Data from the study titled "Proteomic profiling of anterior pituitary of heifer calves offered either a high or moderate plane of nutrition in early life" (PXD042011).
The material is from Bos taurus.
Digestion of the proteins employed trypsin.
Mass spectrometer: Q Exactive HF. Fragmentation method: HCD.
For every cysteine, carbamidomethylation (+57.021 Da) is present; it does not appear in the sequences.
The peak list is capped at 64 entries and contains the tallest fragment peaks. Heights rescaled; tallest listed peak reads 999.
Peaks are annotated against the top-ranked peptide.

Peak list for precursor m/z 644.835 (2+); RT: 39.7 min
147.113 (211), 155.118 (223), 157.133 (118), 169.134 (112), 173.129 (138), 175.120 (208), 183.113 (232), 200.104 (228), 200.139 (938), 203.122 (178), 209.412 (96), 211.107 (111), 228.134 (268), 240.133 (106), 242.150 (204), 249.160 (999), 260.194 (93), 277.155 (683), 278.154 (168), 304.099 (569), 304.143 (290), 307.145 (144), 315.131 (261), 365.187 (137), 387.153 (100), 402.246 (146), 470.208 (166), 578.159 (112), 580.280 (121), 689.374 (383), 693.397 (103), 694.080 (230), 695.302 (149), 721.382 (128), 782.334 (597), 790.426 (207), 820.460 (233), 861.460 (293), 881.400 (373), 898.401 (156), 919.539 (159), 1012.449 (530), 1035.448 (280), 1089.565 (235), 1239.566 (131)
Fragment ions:
mz,ion
689.374,y6
861.460,y8
315.131,b3
1089.565,y10
200.104,b2
175.120,y1
790.426,y7
Putative peptide: AQDLATPQAFAR
Match probability: 0.99
Formula: C56H89N17O18; Monoisotopic mass: 1287.6571 Da; Intensity explained: 16%; Organism: Bos taurus